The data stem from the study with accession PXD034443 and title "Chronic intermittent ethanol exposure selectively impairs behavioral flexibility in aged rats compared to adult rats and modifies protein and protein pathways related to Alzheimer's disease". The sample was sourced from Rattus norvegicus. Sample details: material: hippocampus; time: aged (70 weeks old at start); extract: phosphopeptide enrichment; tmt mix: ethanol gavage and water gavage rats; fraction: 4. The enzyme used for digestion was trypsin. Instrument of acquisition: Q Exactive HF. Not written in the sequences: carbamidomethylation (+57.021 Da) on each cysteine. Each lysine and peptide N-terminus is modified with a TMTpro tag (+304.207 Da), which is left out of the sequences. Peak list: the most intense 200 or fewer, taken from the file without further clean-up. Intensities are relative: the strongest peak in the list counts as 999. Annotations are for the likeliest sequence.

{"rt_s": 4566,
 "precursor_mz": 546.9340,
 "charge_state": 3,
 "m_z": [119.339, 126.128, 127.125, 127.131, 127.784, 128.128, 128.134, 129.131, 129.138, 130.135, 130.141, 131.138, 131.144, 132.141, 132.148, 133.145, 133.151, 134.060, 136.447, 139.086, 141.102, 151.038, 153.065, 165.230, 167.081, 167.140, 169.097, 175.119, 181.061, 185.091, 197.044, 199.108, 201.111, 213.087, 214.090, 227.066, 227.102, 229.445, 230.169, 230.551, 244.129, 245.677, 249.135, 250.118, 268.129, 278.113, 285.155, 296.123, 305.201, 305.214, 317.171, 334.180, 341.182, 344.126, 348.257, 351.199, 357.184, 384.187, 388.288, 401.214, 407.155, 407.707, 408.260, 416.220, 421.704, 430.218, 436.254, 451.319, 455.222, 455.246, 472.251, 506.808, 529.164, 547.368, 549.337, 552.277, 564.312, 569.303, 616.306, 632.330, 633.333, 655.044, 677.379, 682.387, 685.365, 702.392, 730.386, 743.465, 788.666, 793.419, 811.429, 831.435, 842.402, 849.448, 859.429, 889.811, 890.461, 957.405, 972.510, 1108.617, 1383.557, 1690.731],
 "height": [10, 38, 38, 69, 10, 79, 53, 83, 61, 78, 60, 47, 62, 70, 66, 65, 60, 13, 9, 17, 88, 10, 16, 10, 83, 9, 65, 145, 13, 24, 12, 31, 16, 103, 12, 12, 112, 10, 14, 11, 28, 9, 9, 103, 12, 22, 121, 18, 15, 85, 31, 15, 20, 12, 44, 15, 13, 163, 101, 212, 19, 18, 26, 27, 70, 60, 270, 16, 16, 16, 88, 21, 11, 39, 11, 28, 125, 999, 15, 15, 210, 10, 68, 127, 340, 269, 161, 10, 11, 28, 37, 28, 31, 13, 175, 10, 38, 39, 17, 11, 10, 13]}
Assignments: 175.119 = y1 +R, 401.214 = y3 +PE, 201.111 = y3++, 472.251 = y4 +A, 569.303 = y5 +P, 285.155 = y5++, 682.387 = y6 +L, 811.429 = y7 +E, 436.254 = b1 +M, 564.312 = b2 +Q, 957.405 = b5 +S[+79.9663]PE, 384.187 = y3-NH3, 455.222 = y4-NH3, 552.277 = y5-NH3, 793.419 = y7-H2O, 633.333 = b3-H3PO4, 730.386 = b4-H3PO4, 859.429 = b5-H3PO4, 972.510 = b6-H3PO4, 408.260 = a1, 141.102 = int(PA-CO), 169.097 = int(PA), 199.108 = int(PE-CO), 227.102 = int(PE), 305.214 = whole tag, 126.128 = reporter, 127.125 = reporter, 127.131 = reporter, 128.128 = reporter, 128.134 = reporter, 129.131 = reporter, 129.138 = reporter, 130.135 = reporter, 130.141 = reporter, 131.138 = reporter, 131.144 = reporter, 132.141 = reporter, 132.148 = reporter, 133.145 = reporter, 133.151 = reporter
Putative peptide: MQS[+79.9663]PELPAPER, confident, 99%
Mods: phosphorylation on S3; Error: -0.4 ppm; Intensity explained: 68%; Cleavages seen: 8 of 10; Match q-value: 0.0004; Order taken from the database: S3-P4, P9-E10